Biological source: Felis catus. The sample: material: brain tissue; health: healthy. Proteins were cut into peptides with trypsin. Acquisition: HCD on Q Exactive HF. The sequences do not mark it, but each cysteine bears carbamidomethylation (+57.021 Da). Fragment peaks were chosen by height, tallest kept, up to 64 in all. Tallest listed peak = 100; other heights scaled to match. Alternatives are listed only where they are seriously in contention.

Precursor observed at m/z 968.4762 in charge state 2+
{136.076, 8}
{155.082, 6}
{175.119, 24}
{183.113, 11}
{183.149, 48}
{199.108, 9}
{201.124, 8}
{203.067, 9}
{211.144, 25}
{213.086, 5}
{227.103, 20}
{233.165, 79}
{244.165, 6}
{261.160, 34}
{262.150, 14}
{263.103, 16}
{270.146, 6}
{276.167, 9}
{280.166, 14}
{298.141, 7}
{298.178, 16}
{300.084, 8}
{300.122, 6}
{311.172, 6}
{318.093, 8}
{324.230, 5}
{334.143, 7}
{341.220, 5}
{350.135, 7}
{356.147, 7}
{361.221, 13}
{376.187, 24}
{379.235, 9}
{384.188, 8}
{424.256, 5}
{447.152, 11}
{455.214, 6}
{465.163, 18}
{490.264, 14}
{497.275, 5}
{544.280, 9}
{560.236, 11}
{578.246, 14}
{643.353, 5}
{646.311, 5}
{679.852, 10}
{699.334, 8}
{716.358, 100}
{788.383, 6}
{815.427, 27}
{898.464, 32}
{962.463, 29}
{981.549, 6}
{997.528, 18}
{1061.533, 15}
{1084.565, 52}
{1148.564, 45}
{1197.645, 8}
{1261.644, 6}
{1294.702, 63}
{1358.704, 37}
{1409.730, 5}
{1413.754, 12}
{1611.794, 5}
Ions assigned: 175.119: y1; 262.150: y2; 361.221: y3; 490.264: y4; 716.358: y6; 815.427: y7; 962.463: y8; 1061.533: y9; 1148.564: y10; 1261.644: y11; 1358.704: y12; 679.852: y12(2+); 261.160: b2; 376.187: b3; 578.246: b5; 788.383: b7; 699.334: y6-17; 898.464: y8-64; 997.528: y9-64; 1084.565: y10-64; 1197.645: y11-64; 1294.702: y12-64; 1409.730: y13-64; 1611.794: y15-64; 560.236: b5-18; 233.165: a2; 183.113: int(IS-18); 183.149: int(PI-28); 199.108: int(PE-28); 201.124: int(IS); 203.067: int(DS); 211.144: int(PI); 213.086: int(DP); 227.103: int(PE); 263.103: int(FD); 280.166: int(PIS-18); 298.178: int(PIS); 300.084: int(DSD-18); 300.122: int(SDP); 318.093: int(DSD); 334.143: int(SVM[Oxidation]); 350.135: int(FDS); 356.147: int(PEE); 455.214: int(VPEE); 465.163: int(FDSD); 544.280: int(PISVM[Oxidation]); 643.353: int(PISVM[Oxidation]V)
Possible identities: {"LFDSDPISVM[Oxidation]VPEEVSR": "99%"}
Modifications: oxidation on M10 | Elemental formula: C84H134N20O30S | Bonds covered: 13 of 16 | Protein: Clusterin (CLU, A0ABI7ZKA1) | Taxon: Felis catus | Residues whose order the peaks leave open: L1-F2, S4-D5, P12-E13